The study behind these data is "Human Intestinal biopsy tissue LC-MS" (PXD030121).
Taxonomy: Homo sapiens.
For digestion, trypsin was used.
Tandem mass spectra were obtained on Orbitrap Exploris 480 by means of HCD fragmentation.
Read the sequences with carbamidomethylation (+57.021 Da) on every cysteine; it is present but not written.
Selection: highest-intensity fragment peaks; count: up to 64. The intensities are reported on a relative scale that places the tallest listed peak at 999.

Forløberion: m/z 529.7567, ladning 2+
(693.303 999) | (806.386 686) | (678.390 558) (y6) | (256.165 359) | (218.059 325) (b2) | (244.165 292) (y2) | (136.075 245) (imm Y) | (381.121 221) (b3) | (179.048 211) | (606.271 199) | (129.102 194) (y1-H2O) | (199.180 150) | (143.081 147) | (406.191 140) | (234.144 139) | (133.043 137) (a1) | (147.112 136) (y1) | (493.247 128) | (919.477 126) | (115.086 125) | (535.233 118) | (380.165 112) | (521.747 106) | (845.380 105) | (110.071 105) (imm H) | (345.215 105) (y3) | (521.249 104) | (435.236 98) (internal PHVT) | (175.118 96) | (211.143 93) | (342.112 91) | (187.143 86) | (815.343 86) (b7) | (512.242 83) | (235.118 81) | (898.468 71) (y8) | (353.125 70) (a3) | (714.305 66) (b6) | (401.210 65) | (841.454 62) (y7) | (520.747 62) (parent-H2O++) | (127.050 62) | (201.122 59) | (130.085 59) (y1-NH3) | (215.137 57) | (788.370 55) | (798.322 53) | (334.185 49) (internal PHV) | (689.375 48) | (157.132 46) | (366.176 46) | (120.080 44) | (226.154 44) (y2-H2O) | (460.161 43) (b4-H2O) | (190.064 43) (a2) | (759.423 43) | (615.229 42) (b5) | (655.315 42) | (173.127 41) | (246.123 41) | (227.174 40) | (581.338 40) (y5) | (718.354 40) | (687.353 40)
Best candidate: CGYPHVTPK
Match confidence: almost certain, 99%
Modifications: only the fixed ones; Molecular formula: C47H71N13O13S; Explained intensity: 37%; Bond coverage: 8 of 8; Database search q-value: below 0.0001; From protein: Trefoil factor 3 (TFF3, Q07654); Residues: 42-50; Cleavage: one end was not made by the enzyme